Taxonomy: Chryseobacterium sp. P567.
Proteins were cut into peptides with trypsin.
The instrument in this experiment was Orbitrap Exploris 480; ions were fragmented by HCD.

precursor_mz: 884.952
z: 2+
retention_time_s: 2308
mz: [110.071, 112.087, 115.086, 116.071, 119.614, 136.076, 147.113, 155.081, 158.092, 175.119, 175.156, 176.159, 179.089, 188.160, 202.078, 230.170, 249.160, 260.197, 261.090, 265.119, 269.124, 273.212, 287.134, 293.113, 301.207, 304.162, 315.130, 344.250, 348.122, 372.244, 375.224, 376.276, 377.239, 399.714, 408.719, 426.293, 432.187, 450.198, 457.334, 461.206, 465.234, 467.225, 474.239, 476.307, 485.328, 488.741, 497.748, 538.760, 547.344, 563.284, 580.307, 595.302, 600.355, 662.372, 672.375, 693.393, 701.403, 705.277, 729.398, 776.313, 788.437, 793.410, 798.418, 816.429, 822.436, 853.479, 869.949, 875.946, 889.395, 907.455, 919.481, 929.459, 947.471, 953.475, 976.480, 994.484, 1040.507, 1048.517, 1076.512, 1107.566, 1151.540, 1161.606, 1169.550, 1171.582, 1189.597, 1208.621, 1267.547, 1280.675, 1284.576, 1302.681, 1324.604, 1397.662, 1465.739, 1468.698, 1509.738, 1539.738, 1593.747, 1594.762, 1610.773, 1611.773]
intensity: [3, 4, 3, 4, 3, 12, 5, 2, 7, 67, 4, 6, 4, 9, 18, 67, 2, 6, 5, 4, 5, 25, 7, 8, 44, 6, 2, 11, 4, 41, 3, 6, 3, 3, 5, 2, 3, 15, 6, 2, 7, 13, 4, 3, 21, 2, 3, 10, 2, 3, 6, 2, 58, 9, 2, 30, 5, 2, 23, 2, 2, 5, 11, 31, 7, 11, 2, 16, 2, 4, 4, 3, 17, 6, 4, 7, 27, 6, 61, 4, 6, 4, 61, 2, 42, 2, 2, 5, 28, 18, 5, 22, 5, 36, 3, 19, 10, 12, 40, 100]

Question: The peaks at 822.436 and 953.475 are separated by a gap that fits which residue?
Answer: Taking the difference yields 131.039, in agreement with methionine (M), residue mass 131.040.

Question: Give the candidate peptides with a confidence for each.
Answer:
1. (+229.16)-AALDESMELIYER 0.99

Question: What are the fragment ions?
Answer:
R-NH3 immonium 112.087
Y immonium 136.076
y1-NH3 158.092
y1 175.119
whole tag 230.170
internal ME 261.090
internal YE-CO 265.119
a1 273.212
y2-NH3 287.134
internal YE 293.113
b1 301.207
y2 304.162
a2 344.250
internal ESM 348.122
b2 372.244
y3-NH3 450.198
a3 457.334
internal SMEL 461.206
y3 467.225
b3 485.328
y4-NH3 563.284
y4 580.307
b4 600.355
y5 693.393
a5 701.403
b5 729.398
a6 788.437
b6-H2O 798.418
b6 816.429
y6 822.436
precursor-H2O(2+) 875.946
a7 919.481
b7-H2O 929.459
b7 947.471
y7 953.475
y8 1040.507
a8 1048.517
b8 1076.512
y9-H2O 1151.540
a9 1161.606
y9 1169.550
b9-H2O 1171.582
b9 1189.597
y10-NH3 1267.547
y10 1284.576
b10 1302.681
y11 1397.662
b11 1465.739
y12 1468.698

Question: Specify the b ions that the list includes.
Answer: b1, b2, b3, b4, b5, b6, b7, b8, b9, b10 and b11.

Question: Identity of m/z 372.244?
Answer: mz=372.244; ion=b2; description=the first 2 residues (AA), charge 1+

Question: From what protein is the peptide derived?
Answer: Uncharacterized protein (EG352_13315, A0A1Z3W5L9, Chryseobacterium indologenes), residues 44 to 56; it is shared, with other genes numbering 1.